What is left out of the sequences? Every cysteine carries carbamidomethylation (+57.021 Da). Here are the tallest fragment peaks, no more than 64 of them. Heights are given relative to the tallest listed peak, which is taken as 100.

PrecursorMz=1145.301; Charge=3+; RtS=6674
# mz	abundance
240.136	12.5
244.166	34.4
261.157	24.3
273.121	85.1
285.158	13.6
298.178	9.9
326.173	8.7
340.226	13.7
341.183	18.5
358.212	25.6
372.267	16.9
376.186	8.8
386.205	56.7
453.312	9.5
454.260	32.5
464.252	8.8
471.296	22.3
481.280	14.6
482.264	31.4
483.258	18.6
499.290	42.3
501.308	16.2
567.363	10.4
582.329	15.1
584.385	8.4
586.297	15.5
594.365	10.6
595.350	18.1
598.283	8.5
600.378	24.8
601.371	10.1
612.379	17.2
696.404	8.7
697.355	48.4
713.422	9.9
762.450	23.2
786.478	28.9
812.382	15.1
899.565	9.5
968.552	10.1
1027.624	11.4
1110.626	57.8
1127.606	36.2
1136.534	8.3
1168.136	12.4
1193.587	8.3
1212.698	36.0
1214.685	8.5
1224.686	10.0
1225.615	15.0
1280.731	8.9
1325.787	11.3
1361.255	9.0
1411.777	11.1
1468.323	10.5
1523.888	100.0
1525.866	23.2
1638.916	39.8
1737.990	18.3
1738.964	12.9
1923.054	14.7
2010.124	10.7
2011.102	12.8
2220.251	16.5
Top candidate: TGNLLLTSSVIDPLSGQVDPTLGQQISVVEKPK
Est. probability: 0.99
Modified residues: none
Chemical formula: C151H257N39O51
Calculated mass: 3432.8716 Da
Observed mass: 3432.881 Da
Order not shown by the fragments: T1-N3, S8-V10, P13-L14, G16-Q17, P20-T21, G23-Q24, S27-V28, P32-K33
Fragment assignments: y_2 (244.17), b_3 (273.12), int. GNL (285.16), int. PLS (298.18), int. IDP (326.17), a_4 (358.21), y_3 (372.27), b_4 (386.21), a_5 (471.30), b_5-H2O (481.28), b_5-NH3 (482.26), int. PLSGQ (483.26), b_5 (499.29), y_4 (501.31), int. PLSGQV (582.33), a_6 (584.39), b_6-H2O (594.37), b_6-NH3 (595.35), y_5 (600.38), b_6 (612.38), b_7-NH3 (696.40), b_7 (713.42), y_14 2+ (762.45), y_7 (786.48), y_8 (899.57), b_10-H2O (968.55), y_9 (1027.62), y_21 2+ (1110.63), y_22 2+ (1168.14), y_11 (1212.70), b_12 (1214.69), y_23 2+ (1224.69), y_12 (1325.79), y_26 2+ (1361.26), y_27 2+ (1411.78), y_28 2+ (1468.32), y_14 (1523.89), y_15 (1638.92), y_16 (1737.99), y_18 (1923.05), y_19 (2010.12), y_21 (2220.25)

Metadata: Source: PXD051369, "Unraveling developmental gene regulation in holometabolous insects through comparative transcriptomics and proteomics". Origin (species): Bombyx mori. Experimental condition: material: whole animal; time: pupa, day 3 post-pupation; stage: pupa. Proteins were subjected to digestion with trypsin. Measured on Orbitrap Exploris 480 (HCD).